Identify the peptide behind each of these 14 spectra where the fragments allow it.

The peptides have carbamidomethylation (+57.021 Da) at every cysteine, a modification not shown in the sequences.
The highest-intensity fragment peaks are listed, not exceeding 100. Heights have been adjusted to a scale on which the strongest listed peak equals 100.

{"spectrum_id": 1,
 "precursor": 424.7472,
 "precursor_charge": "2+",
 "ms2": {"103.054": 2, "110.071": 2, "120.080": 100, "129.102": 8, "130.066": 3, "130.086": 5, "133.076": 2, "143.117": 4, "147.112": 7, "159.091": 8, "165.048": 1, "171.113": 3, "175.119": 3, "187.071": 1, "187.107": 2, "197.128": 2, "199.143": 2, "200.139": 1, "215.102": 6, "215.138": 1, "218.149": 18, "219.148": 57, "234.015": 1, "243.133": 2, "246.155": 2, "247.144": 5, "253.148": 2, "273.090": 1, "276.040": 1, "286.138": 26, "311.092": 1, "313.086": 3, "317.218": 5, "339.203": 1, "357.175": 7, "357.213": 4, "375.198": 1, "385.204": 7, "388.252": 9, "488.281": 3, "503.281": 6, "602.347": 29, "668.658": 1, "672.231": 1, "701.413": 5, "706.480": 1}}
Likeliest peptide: FVVDAVAK
Estimated probability: 0.99
Theoretical neutral mass: 847.4804 Da; Mass error: -0.6 ppm; Cleavages seen: 7 of 7
Interpreted peaks: immonium F = 120.080 | y1-H2O = 129.102 | y1-NH3 = 130.086 | int(AV-CO) = 143.117 | y1 = 147.112 | int(AV) = 171.113 | int(DA) = 187.071 | int(VD-CO) = 187.107 | int(VV) = 199.143 | y2-H2O = 200.139 | int(VD) = 215.102 | y2 = 218.149 | a2 = 219.148 | b2 = 247.144 | int(VDA) = 286.138 | y3 = 317.218 | int(DAVA) = 357.175 | int(VVDA) = 385.204 | y4 = 388.252 | y5 = 503.281 | y6 = 602.347 | y7 = 701.413

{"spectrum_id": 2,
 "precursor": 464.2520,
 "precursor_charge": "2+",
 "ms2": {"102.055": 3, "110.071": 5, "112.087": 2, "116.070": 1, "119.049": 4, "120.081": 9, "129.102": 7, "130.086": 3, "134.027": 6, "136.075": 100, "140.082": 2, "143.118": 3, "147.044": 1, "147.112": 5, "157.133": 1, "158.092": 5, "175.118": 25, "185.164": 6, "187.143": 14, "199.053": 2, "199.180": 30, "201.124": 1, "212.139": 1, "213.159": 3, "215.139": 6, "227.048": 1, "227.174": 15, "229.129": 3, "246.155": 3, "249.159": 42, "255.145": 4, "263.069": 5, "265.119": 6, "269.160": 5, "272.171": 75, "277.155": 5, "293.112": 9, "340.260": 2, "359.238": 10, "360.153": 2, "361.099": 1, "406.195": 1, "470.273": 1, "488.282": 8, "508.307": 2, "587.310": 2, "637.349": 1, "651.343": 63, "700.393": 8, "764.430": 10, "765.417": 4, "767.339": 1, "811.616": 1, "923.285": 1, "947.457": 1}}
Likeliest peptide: YLYEIAR
Estimated probability: 0.95
Theoretical neutral mass: 926.4862 Da; Mass error: +3.5 ppm; Cleavages seen: 6 of 6
Interpreted peaks: immonium E = 102.055 | immonium R-NH3 = 112.087 | immonium Y = 136.075 | y1-NH3 = 158.092 | y1 = 175.118 | y2-NH3 = 229.129 | y2 = 246.155 | a2 = 249.159 | int(YE-CO) = 265.119 | b2 = 277.155 | int(YE) = 293.112 | y3 = 359.238 | int(LYE) = 406.195 | y4-H2O = 470.273 | y4 = 488.282 | y5 = 651.343 | y6 = 764.430

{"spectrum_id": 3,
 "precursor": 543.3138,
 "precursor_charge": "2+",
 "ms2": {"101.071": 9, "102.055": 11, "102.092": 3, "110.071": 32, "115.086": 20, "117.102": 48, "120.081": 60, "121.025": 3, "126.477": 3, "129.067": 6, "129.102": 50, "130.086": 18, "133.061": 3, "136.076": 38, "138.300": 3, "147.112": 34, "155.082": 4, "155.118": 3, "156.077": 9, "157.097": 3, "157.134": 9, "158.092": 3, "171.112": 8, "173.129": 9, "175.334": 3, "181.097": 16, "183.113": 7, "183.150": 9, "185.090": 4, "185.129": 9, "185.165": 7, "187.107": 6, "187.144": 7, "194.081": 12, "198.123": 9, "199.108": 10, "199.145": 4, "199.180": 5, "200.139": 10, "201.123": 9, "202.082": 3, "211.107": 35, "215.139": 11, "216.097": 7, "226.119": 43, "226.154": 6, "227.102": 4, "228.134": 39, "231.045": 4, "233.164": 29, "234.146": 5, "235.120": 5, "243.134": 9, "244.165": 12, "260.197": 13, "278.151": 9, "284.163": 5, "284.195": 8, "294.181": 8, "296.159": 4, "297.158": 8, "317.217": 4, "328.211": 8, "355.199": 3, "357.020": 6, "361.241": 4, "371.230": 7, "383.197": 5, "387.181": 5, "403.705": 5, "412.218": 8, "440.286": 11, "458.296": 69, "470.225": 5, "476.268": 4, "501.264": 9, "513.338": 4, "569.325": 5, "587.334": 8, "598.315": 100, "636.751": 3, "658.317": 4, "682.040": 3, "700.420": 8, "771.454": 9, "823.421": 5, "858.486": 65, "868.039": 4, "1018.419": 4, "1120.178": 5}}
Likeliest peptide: no reliable match

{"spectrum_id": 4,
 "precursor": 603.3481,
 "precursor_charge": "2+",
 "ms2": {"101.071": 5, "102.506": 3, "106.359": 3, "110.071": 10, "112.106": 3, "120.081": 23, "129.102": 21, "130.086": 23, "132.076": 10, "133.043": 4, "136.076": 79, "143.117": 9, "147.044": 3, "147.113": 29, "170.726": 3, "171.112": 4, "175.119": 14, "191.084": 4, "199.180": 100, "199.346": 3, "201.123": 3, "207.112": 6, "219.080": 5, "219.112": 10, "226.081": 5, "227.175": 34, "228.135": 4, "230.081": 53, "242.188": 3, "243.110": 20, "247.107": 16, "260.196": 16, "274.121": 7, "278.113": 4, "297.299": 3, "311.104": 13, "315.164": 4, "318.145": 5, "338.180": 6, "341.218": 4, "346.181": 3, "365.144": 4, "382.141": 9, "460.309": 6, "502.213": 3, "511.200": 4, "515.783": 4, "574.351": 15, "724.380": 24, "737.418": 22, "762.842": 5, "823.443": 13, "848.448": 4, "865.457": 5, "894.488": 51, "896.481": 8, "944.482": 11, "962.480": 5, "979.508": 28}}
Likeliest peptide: LLNQYNSLLK
Estimated probability: 0.95
Theoretical neutral mass: 1204.6816 Da; Mass error: +0.1 ppm; Cleavages seen: 7 of 9
Interpreted peaks: immonium Q = 101.071 | y1-H2O = 129.102 | y1-NH3 = 130.086 | immonium Y = 136.076 | y1 = 147.113 | a2 = 199.180 | int(SL) = 201.123 | b2 = 227.175 | int(LN) = 228.135 | int(NQ) = 243.110 | y2 = 260.196 | int(YN) = 278.113 | int(NSL) = 315.164 | b3 = 341.218 | int(YNS) = 365.144 | y4 = 460.309 | y5 = 574.351 | y6 = 737.418 | y7-NH3 = 848.448 | y8-NH3 = 962.480 | y8 = 979.508

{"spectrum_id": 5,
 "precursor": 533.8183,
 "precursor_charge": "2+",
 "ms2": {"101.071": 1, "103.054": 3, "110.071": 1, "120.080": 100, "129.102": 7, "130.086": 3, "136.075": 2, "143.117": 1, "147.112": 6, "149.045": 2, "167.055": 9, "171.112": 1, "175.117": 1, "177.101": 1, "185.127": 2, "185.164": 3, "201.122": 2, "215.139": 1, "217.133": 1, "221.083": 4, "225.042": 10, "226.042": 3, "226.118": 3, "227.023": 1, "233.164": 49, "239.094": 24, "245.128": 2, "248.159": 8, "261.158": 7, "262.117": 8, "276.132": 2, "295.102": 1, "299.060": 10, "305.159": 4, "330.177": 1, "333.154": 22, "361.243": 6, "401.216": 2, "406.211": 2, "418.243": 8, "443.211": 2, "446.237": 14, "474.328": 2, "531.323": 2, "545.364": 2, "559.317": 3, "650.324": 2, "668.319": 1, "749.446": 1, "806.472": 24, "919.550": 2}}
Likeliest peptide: unassigned

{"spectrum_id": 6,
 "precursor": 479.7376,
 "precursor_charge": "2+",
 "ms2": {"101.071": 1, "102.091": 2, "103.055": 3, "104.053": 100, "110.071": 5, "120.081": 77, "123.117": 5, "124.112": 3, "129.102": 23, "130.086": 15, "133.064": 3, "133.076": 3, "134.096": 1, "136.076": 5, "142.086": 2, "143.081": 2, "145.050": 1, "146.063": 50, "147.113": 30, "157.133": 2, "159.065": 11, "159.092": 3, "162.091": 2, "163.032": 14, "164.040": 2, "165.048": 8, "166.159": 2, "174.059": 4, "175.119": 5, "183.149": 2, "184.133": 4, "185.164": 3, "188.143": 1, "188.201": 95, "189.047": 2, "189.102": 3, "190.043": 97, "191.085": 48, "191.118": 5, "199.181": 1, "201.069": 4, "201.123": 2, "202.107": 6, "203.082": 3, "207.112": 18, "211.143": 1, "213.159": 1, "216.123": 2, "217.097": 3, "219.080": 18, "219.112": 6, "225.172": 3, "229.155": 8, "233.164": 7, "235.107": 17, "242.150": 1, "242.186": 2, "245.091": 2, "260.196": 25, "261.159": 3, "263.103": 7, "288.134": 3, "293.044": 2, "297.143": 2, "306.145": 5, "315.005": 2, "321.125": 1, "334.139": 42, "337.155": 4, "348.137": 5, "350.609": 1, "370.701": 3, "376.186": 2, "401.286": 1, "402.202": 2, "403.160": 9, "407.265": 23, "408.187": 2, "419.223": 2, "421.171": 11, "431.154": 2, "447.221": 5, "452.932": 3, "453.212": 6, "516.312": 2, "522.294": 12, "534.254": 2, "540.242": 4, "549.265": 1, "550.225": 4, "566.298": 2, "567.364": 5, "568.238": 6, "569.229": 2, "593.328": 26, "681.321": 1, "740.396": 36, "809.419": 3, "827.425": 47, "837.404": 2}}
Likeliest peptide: MSFADFLK
Estimated probability: 0.99
Theoretical neutral mass: 957.4630 Da; Mass error: -2.4 ppm; Cleavages seen: 7 of 7
Interpreted peaks: immonium M = 104.053 | immonium F = 120.081 | y1-H2O = 129.102 | y1-NH3 = 130.086 | y1 = 147.113 | a2 = 191.085 | int(FA-CO) = 191.118 | b2-H2O = 201.069 | int(SF-CO) = 207.112 | int(SF-H2O) = 217.097 | b2 = 219.080 | int(FA) = 219.112 | int(FL-CO) = 233.164 | int(SF) = 235.107 | y2-H2O = 242.186 | y2 = 260.196 | int(FL) = 261.159 | int(DF) = 263.103 | int(SFA-H2O) = 288.134 | int(SFA) = 306.145 | int(FAD) = 334.139 | b3-H2O = 348.137 | y6^2+ = 370.701 | int(DFL) = 376.186 | y3 = 407.265 | int(SFAD) = 421.171 | int(ADFL) = 447.221 | y4 = 522.294 | y5 = 593.328 | y6 = 740.396 | y7-H2O = 809.419 | y7 = 827.425

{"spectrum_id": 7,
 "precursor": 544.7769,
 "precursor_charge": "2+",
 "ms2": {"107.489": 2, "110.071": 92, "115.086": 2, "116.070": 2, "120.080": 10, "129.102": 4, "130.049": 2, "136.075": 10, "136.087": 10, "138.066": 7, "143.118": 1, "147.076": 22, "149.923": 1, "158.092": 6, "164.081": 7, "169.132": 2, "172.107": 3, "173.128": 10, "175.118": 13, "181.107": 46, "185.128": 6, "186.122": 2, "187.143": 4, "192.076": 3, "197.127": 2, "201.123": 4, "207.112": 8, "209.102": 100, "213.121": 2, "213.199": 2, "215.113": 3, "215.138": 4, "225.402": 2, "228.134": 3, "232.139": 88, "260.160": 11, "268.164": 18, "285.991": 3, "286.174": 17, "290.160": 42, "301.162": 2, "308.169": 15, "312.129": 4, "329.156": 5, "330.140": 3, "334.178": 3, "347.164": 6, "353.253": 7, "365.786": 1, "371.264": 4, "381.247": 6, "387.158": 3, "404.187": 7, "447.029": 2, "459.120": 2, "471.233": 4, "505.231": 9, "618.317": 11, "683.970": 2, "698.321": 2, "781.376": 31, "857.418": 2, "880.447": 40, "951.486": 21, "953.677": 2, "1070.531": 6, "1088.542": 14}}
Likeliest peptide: no confident match

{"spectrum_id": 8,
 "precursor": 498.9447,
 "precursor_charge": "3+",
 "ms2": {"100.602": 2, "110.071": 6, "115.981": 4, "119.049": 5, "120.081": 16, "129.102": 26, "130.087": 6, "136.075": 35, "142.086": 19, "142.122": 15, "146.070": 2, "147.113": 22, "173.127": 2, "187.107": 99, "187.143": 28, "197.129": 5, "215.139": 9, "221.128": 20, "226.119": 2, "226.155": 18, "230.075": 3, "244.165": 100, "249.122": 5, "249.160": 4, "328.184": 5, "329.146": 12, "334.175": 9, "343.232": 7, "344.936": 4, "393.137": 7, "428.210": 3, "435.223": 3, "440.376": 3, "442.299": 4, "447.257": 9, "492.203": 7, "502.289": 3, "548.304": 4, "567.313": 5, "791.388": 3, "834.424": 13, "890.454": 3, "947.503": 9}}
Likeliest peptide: no peptide assigned

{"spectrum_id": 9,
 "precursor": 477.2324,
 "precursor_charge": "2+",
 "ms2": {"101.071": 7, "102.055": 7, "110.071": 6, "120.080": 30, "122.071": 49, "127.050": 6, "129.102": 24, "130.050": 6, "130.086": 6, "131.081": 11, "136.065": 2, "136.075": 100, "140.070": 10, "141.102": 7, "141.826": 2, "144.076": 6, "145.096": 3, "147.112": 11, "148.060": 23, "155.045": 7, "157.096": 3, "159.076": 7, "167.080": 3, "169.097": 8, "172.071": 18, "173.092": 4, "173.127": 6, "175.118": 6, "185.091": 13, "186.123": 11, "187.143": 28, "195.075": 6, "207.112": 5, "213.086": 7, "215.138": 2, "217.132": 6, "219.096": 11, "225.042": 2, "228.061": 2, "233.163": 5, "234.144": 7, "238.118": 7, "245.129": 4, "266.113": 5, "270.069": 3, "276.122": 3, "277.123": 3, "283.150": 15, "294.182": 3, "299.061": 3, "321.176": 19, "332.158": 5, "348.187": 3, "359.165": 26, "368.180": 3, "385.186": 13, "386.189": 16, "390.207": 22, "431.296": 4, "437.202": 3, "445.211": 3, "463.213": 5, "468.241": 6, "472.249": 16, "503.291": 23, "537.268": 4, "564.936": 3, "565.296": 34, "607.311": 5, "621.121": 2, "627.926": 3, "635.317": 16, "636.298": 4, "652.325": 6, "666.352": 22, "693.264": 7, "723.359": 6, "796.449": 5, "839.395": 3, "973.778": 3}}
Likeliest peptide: ETASPFSSK
Estimated probability: 0.98
Theoretical neutral mass: 952.4502 Da; Mass error: +0.1 ppm; Cleavages seen: 7 of 8
Interpreted peaks: a1 = 102.055 | immonium F = 120.080 | y1-H2O = 129.102 | y1-NH3 = 130.086 | y1 = 147.112 | b2-H2O = 213.086 | y2 = 234.144 | y5^2+ = 283.150 | y3 = 321.176 | y4 = 468.241 | y5 = 565.296 | y6 = 652.325 | y7 = 723.359

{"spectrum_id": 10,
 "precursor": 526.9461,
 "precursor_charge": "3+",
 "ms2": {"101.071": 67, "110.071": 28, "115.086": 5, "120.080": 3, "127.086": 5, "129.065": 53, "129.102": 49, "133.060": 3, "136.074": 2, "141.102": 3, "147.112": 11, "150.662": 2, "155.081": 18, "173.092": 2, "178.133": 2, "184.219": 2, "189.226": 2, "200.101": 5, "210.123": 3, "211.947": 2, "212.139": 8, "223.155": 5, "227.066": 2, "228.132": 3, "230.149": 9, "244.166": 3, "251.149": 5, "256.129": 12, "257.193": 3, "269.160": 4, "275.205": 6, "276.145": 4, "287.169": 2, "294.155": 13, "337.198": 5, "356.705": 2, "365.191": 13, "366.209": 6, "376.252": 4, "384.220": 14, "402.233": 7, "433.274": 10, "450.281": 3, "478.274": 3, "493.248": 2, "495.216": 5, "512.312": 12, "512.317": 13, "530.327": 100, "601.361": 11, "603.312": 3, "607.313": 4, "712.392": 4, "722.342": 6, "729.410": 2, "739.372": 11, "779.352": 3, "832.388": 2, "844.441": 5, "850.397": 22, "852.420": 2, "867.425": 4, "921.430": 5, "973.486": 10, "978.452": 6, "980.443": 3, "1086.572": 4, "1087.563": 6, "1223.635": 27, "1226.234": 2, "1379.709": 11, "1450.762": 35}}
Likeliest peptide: GAAGVHIEDQAPGTKK
Estimated probability: 0.99
Theoretical neutral mass: 1577.8162 Da; Mass error: +0.2 ppm; Cleavages seen: 13 of 15
Interpreted peaks: a2 = 101.071 | immonium H = 110.071 | int(PG-CO) = 127.086 | b2 = 129.065 | y1-H2O = 129.102 | y1 = 147.112 | int(PG) = 155.081 | b3 = 200.101 | int(TK-H2O) = 212.139 | int(HI-CO) = 223.155 | int(AGV) = 228.132 | int(TK) = 230.149 | int(HI) = 251.149 | int(PGT) = 256.129 | y2-H2O = 257.193 | int(GTK-H2O) = 269.160 | y2 = 275.205 | int(GTK) = 287.169 | int(GVH) = 294.155 | y7-NH3^2+ = 356.705 | int(AGVH) = 365.191 | y3 = 376.252 | int(PGTK) = 384.220 | y4 = 433.274 | b6 = 493.248 | int(HIED) = 495.216 | y5-H2O = 512.317 | y5 = 530.327 | y6 = 601.361 | y11-H2O^2+ = 603.312 | y7-NH3 = 712.392 | y7 = 729.410 | b9-H2O = 832.388 | y8 = 844.441 | b9 = 850.397 | y9 = 973.486 | b10 = 978.452 | y10 = 1086.572 | y11 = 1223.635 | y13 = 1379.709 | y14 = 1450.762

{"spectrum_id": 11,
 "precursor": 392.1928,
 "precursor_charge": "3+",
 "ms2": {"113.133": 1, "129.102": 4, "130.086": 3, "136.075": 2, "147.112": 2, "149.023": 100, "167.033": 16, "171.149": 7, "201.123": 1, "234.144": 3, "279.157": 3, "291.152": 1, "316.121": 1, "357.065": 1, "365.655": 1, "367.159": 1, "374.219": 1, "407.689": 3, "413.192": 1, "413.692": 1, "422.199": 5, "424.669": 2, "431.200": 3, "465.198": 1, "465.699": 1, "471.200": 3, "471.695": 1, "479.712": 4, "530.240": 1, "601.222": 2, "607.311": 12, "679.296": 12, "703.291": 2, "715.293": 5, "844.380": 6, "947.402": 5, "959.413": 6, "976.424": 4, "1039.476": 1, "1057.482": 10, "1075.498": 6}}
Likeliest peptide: none found

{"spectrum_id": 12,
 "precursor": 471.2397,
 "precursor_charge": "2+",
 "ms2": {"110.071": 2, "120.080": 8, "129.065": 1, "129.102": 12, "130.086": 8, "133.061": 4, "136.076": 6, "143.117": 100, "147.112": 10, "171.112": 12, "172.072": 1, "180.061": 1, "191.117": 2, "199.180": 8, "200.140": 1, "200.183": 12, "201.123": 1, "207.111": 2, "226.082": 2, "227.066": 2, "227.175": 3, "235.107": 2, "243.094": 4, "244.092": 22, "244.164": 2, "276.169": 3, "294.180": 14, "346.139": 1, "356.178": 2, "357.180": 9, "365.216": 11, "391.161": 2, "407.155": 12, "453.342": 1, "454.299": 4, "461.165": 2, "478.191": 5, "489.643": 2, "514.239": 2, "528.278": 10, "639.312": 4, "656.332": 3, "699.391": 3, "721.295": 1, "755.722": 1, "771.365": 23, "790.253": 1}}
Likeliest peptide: GIDQYAFK
Estimated probability: 0.95
Theoretical neutral mass: 940.4654 Da; Mass error: -0.6 ppm; Cleavages seen: 6 of 7
Interpreted peaks: immonium F = 120.080 | y1-H2O = 129.102 | y1-NH3 = 130.086 | immonium Y = 136.076 | a2 = 143.117 | y1 = 147.112 | b2 = 171.112 | int(YA-CO) = 207.111 | int(YA) = 235.107 | int(DQ) = 244.092 | y2-H2O = 276.169 | y2 = 294.180 | y3 = 365.216 | int(DQY) = 407.155 | int(DQYA) = 478.191 | y4 = 528.278 | y5-NH3 = 639.312 | y5 = 656.332 | y6 = 771.365

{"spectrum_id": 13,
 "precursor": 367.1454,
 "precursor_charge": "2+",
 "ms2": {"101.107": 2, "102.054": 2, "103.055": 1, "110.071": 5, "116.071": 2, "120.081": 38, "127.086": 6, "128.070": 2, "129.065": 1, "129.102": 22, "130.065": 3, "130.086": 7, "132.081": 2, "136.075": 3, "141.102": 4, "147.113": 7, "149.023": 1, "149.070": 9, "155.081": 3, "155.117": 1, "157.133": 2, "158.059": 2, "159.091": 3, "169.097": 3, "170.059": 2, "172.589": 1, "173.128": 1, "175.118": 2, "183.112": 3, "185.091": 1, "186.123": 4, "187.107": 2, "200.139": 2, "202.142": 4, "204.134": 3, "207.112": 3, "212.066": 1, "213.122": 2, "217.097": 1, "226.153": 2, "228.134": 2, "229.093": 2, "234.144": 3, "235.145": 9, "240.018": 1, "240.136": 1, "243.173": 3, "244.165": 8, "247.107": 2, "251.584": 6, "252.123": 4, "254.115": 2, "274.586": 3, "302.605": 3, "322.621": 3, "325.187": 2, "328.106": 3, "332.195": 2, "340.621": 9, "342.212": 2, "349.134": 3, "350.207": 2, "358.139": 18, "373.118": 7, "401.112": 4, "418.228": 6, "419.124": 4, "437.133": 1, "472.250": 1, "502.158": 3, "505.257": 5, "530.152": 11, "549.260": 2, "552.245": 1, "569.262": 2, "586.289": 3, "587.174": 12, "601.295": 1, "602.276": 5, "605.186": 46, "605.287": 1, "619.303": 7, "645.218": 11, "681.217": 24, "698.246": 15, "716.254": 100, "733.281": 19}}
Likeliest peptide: no reliable match

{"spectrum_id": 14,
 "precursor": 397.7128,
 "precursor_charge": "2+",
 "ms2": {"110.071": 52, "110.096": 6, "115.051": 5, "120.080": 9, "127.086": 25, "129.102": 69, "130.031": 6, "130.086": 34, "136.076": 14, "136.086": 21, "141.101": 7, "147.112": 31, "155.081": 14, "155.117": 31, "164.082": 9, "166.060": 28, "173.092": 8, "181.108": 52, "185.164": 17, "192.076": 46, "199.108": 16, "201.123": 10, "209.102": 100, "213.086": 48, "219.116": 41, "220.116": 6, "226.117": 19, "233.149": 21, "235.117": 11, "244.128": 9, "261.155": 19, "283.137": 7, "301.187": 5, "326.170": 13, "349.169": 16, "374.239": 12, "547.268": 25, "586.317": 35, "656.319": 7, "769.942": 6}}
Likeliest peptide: AHPDINK
Estimated probability: 0.75
Interpreted peaks: immonium H = 110.071 | y1-H2O = 129.102 | y1-NH3 = 130.086 | y1 = 147.112 | a2 = 181.108 | b2 = 209.102 | y2-NH3 = 244.128 | y2 = 261.155 | int(PDI) = 326.170 | y3 = 374.239 | y5 = 586.317

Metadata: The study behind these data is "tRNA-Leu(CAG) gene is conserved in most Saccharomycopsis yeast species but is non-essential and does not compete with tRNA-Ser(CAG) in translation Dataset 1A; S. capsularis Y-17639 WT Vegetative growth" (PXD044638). Sample origin: Saccharomycopsis capsularis. Cells scraped from plates, lysed and digested with LysC/trypsin using Preomics iST kit, with or without iST column fractionation; C18 nanoLC (60 or 180 min gradient) on Q Exactive, data-dependent top-12 HCD. Digested with trypsin. Measured on Q Exactive. Processing: isotope clusters collapsed and converted to charge 1; other peaks left as measured.